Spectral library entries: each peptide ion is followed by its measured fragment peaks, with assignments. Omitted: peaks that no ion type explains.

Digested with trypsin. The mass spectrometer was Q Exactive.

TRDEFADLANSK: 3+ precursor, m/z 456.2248
<peaks>
• 120.081/68 = imm F
• 129.102/100 = y1-H2O
• 130.087/8 = y1-NH3
• 147.113/16 = y1
• 157.133/14 = internal LA-CO
• 185.128/6 = internal LA
• 201.123/29 = internal DL-CO
• 216.134/8 = y2-H2O
• 229.118/14 = internal DL
• 234.145/25 = y2
• 241.130/8 = b2-NH3
• 300.155/8 = internal ADL
• 331.161/12 = y3-NH3
• 348.188/20 = y3
• 373.182/19 = b3
• 402.198/5 = y4-NH3
• 419.225/39 = y4
• 474.231/23 = a4
• 502.226/64 = b4
• 532.309/18 = y5
• 621.298/16 = a5
• 647.336/20 = y6
• 649.294/36 = b5
• 692.337/7 = a6
• 720.332/5 = b6
• 835.356/21 = b7
</peaks>
Probability correct: 0.99

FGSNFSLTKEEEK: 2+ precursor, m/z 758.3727
<peaks>
• 120.081/100 = imm F
• 129.102/87 = y1-H2O
• 130.086/20 = y1-NH3
• 147.113/24 = y1
• 173.128/9 = internal SL-CO
• 177.102/16 = a2
• 201.124/9 = internal SL
• 202.082/18 = internal SN
• 205.097/48 = b2
• 230.150/18 = internal TK
• 234.124/12 = internal NF-CO
• 258.144/35 = y2-H2O
• 259.103/10 = internal GSN
• 262.118/10 = internal NF
• 274.119/9 = b3-H2O
• 276.156/20 = y2
• 292.129/12 = b3
• 378.176/8 = a4
• 387.188/21 = y3-H2O
• 388.163/8 = b4-H2O
• 405.198/11 = y3
• 406.172/15 = b4
• 516.230/19 = y4-H2O
• 534.240/25 = y4
• 662.337/19 = y5
• 763.384/32 = y6
• 876.466/20 = y7
• 963.500/47 = y8
• 1110.566/18 = y9
</peaks>
Probability correct: 0.99

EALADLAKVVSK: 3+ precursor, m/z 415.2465
<peaks>
• 129.102/100 = y1-H2O
• 130.086/31 = y1-NH3
• 147.113/37 = y1
• 157.133/64 = internal AL-CO
• 159.077/18 = internal AD-CO
• 173.092/34 = a2
• 183.076/29 = b2-H2O
• 185.128/33 = internal AL
• 187.071/22 = internal AD
• 200.139/24 = internal AK
• 201.123/70 = internal DL-CO
• 216.134/20 = y2-H2O
• 229.118/23 = internal DL
• 234.145/58 = y2
• 296.161/18 = b3-H2O
• 300.155/59 = internal LAD
• 333.213/36 = y3
• 371.191/16 = internal ALAD
• 372.753/34 = y7(2+)
• 398.277/14 = internal AKVV
• 412.294/12 = internal LAKV
• 430.266/34 = y8(2+)
• 432.282/43 = y4
• 465.785/43 = y9(2+)
• 560.377/43 = y5
• 613.400/12 = y6-H2O
• 631.413/81 = y6
• 744.497/23 = y7
• 859.523/18 = y8
</peaks>
Probability correct: 0.99

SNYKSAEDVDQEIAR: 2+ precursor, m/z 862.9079
<peaks>
• 136.076/42 = imm Y
• 175.119/22 = y1
• 185.056/9 = b2-NH3
• 202.082/94 = b2
• 246.156/6 = y2
• 292.165/36 = internal YK
• 348.119/5 = b3-NH3
• 359.241/14 = y3
• 365.145/16 = b3
• 476.215/6 = b4-NH3
• 488.284/6 = y4
• 580.272/13 = b5
• 599.319/7 = y5-NH3
• 616.342/62 = y5
• 680.837/11 = y12(2+)
• 731.367/17 = y6
• 830.439/54 = y7
• 945.463/29 = y8
• 1057.485/5 = y9-NH3
• 1074.506/23 = y9
• 1145.542/41 = y10
• 1214.562/8 = y11-H2O
• 1232.576/100 = y11
• 1360.669/15 = y12
</peaks>
Probability correct: 0.99

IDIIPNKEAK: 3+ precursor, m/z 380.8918
<peaks>
• 129.102/26 = y1-H2O
• 130.087/6 = y1-NH3
• 147.113/8 = y1
• 201.123/100 = a2
• 212.103/14 = internal PN
• 218.150/9 = y2
• 229.118/46 = b2
• 243.146/6 = internal NK
• 329.182/9 = y3-H2O
• 340.198/13 = internal PNK
• 343.695/14 = y6(2+)
• 347.191/7 = y3
• 372.188/3 = internal NKE
• 469.241/24 = internal PNKE
• 475.288/10 = y4
• 540.278/14 = internal PNKEA
• 589.329/11 = y5
• 668.372/5 = y6-H2O
• 669.360/5 = y6-NH3
• 686.383/61 = y6
• 799.469/7 = y7
</peaks>
Probability correct: 0.99